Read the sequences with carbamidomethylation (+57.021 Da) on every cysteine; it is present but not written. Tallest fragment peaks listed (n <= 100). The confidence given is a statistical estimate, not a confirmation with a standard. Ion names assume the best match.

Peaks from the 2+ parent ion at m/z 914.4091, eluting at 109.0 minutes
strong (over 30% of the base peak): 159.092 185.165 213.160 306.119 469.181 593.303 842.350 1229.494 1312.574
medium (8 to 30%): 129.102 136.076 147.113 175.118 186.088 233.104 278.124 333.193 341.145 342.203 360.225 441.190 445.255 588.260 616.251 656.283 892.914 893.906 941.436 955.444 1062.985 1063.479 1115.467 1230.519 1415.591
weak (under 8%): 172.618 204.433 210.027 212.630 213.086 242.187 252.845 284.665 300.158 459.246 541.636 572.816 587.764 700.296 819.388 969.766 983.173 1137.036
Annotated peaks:
147.113,y1 +K
333.193,y2 +W
656.283,y4 +CY
842.350,y6 +GE
955.444,y7 +L
1115.467,y8 +C
1415.591,y10 +WN
213.160,b2 +LV
342.203,b3 +E
129.102,y1-18
185.165,a2
300.158,internal VEA
136.076,imm. Y
159.092,imm. W
Best candidate: LVEAWNCLGECYWK
Confidence in the match: 99%
Mods: only the fixed ones | Formula: C83H118N20O23S2 | Theoretical neutral mass: 1826.8120 Da | Explained intensity: 39% | Bond coverage: 9 of 13 | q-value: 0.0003 | Observed mass: 1826.804 Da | Order taken from the database: L1-V2, W5-N6, G9-E10, C11-Y12

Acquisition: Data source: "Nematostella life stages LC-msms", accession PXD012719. The sample material stems from Nematostella vectensis. Digested with trypsin. Precursors were fragmented using HCD; instrument: Q Exactive.